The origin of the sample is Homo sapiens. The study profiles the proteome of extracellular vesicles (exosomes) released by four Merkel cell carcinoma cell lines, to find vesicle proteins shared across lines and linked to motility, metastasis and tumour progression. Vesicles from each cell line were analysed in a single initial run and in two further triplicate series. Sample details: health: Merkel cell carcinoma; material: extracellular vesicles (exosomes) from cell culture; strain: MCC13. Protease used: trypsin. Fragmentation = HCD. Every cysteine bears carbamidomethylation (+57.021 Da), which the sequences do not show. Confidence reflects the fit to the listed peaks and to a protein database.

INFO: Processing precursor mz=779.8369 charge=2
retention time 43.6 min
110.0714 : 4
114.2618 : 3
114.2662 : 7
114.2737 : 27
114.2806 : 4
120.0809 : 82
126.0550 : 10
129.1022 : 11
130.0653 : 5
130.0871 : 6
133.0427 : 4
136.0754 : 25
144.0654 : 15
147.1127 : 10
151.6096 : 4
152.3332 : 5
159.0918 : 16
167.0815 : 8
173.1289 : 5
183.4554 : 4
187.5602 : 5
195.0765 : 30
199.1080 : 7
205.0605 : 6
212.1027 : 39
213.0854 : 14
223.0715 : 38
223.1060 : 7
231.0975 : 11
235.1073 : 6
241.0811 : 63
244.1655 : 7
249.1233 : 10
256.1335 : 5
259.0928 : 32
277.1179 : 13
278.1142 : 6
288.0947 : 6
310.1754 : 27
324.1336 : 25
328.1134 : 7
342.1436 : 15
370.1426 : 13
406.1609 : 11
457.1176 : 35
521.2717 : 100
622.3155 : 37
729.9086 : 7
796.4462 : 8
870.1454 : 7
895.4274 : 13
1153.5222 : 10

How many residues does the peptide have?
Number of residues: 12.

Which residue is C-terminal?
K, lysine.

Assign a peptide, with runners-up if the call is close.
(+42.01)-ESFEESWTPNYK
How sure: 99%
Next best: none

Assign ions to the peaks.
y1 +K 147.11
y2 +Y 310.18
y4 +PN 521.27
y5 +T 622.32
y7 +SW 895.43
y9 +EE 1153.52
b2 +(+42.01)-ES 259.09
b3 +F 406.16
y1-18 129.10
y1-17 130.09
b2-18 241.08
a1 144.07
a2 231.10
int(TP) 199.11
int(PN) 212.10
int(SF) 235.11
int(FE-28) 249.12
int(FE) 277.12
int(NY) 278.11
imm F 120.08
imm Y 136.08
imm W 159.09

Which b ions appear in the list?
b2 and b3.